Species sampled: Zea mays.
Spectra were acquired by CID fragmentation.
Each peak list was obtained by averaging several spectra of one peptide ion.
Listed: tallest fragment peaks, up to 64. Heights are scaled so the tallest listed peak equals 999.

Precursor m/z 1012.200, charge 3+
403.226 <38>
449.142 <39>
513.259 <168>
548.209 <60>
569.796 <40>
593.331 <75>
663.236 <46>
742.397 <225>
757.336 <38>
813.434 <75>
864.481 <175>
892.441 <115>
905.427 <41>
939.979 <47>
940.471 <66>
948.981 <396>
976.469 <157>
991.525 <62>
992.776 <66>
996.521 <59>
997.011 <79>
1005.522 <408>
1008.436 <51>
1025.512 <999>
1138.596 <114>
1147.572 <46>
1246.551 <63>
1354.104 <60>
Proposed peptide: HALSAISAIYSLQQGDQLIPDAPELVER - 90%
Modifications: none
Intensity explained: 81%
Marked peaks:
403.226 y3
742.397 y6
813.434 y7
1025.512 y9
513.259 y9²⁺
1138.596 y10
569.796 y10²⁺
593.331 b6
864.481 b9
892.441 b17²⁺
948.981 b18²⁺
1005.522 b19²⁺
939.979 b18-H2O²⁺
940.471 b18-NH3²⁺
996.521 b19-H2O²⁺
997.011 b19-NH3²⁺